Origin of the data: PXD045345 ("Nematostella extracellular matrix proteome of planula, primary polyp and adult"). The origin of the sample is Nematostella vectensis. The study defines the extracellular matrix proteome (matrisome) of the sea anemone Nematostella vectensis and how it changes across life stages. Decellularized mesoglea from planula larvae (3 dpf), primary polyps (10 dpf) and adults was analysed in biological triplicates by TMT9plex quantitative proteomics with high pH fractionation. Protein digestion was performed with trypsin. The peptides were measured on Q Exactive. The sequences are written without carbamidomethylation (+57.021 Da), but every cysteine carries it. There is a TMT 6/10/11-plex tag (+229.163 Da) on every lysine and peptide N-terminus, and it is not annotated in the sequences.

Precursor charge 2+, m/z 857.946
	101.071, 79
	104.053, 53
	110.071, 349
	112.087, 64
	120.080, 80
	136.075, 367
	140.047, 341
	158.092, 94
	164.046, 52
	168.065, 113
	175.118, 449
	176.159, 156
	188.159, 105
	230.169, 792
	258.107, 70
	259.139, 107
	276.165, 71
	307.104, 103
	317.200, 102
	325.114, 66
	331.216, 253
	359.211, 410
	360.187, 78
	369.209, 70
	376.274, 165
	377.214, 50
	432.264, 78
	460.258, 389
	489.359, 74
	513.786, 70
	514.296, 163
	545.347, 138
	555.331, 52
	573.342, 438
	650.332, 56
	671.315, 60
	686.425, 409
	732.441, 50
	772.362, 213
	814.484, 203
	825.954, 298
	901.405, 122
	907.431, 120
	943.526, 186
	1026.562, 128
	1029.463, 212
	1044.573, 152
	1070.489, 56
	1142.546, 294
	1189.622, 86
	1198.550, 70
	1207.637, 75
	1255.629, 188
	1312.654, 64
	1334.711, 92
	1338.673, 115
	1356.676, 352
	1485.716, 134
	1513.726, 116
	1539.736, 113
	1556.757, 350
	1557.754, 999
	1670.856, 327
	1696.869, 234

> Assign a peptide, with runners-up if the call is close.
ETIIQETYMTTR [99%]

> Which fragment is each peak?
imm Q 101.07; imm M 104.05; imm R-NH3 112.09; imm Y 136.08; y1-NH3 158.09; y1 175.12; whole tag 230.17; internal-QE 258.11; y2-NH3 259.14; y2 276.17; a1 331.22; b1 359.21; y3-NH3 360.19; y3 377.21; a2 432.26; b2 460.26; a3 545.35; b3-H2O 555.33; b3 573.34; y5 671.32; b4 686.43; y6 772.36; b5 814.48; y7 901.41; b6 943.53; b7-H2O 1026.56; y8 1029.46; b7 1044.57; y9 1142.55; b8-H2O 1189.62; b8 1207.64; y10 1255.63; b9 1338.67; y11 1356.68

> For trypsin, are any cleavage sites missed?
No missed cleavages.

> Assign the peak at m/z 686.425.
The peak at m/z 686.425 belongs to b4, i.e. the first 4 residues (ETII), charge 1+.

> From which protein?
LEM domain-containing protein (NEMVEDRAFT_v1g200670, A7RQP3), residues 173 to 184.